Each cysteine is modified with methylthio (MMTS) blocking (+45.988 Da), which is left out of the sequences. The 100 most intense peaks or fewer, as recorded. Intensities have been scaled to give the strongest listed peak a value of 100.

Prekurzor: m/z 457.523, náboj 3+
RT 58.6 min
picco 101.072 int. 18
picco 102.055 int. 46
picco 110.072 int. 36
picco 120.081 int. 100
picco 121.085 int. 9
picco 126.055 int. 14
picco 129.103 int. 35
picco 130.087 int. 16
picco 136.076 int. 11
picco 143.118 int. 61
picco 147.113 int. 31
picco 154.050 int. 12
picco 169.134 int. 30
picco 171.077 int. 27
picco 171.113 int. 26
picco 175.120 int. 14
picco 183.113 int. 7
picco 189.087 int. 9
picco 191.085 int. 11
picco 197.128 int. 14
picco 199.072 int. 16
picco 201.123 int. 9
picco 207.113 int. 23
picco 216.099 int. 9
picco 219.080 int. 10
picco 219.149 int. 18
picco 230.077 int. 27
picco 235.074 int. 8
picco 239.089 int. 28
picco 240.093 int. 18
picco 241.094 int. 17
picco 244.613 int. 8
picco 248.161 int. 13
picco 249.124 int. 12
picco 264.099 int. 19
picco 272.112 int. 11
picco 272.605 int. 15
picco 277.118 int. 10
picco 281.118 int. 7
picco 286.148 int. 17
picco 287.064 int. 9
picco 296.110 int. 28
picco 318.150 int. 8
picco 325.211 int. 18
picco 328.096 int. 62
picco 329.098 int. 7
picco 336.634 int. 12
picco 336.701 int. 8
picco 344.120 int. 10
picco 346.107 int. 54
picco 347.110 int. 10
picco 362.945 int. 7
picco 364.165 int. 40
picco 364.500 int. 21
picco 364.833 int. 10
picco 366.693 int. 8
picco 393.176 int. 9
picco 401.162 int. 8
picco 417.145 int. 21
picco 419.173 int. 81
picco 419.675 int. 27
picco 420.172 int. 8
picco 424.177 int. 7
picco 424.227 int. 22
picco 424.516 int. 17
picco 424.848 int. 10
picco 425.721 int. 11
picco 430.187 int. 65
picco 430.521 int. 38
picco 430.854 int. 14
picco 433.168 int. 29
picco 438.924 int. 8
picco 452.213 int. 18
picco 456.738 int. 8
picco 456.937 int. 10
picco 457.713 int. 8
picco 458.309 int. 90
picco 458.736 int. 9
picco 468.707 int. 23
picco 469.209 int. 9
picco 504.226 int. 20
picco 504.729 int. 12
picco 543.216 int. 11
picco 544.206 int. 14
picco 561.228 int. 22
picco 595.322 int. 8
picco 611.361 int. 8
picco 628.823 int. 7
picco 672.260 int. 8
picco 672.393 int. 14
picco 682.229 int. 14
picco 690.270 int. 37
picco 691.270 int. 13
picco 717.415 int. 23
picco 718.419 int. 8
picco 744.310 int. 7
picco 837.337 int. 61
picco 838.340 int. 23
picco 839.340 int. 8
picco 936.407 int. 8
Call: ESM(ox)AVFEQHCK
Conf.: very strong, 99%
Calculated mass: 1369.5465 Da; Matched intensity: 51%; Protein: Mitogen-activated protein kinase kinase kinase 7 (MAP3K7, O43318); Protein positions: 518-528; Residues the ladder does not order: E1-M3
Assignments: 101.07 [imm. Q]; 102.06 [a1]; 110.07 [imm. H]; 120.08 [imm. F]; 121.09 [imm. F iso1]; 129.10 [y1-H2O]; 130.09 [y1-NH3]; 143.12 [internal AV-CO]; 147.11 [y1]; 171.11 [internal AV]; 189.09 [a2]; 191.09 [internal M(ox)A-CO]; 199.07 [b2-H2O]; 219.08 [internal M(ox)A]; 235.07 [internal SM(ox)]; 249.12 [internal FE-CO]; 272.61 [y4-NH3²⁺]; 277.12 [internal FE]; 281.12 [y4²⁺]; 287.06 [internal HC]; 296.11 [y2]; 318.15 [internal M(ox)AV]; 336.63 [y5-H2O²⁺]; 346.11 [b3-H2O]; 347.11 [b3-H2O iso1]; 417.15 [b4-H2O]; 419.17 [y6²⁺]; 419.68 [y6²⁺ iso1]; 433.17 [y3]; 468.71 [y7²⁺]; 469.21 [y7²⁺ iso1]; 504.23 [y8²⁺]; 504.73 [y8²⁺ iso1]; 543.22 [y4-H2O]; 544.21 [y4-NH3]; 561.23 [y4]; 672.26 [y5-H2O]; 690.27 [y5]; 691.27 [y5 iso1]; 837.34 [y6]; 838.34 [y6 iso1]; 839.34 [y6 iso2]; 936.41 [y7]

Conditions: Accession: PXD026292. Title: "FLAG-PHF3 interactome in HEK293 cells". The sample under study is from Homo sapiens. The study identifies PHF3 as a reader of the phosphorylated RNA polymerase II C-terminal domain and a regulator of transcription and mRNA stability. This dataset maps the PHF3 interactome: FLAG-tagged PHF3 was transiently expressed in HEK293T cells and immunoprecipitated with anti-FLAG beads, with empty-vector immunoprecipitations as controls, across several independent experiments. Recorded for this sample: strain: HEK293T; material: cells (anti-FLAG immunoprecipitate); treatment: empty vector control; time: 48 h after transfection; extract: glycine eluate, trypsin digest. The proteins had been digested by trypsin. MS/MS on Q Exactive, fragmentation by HCD.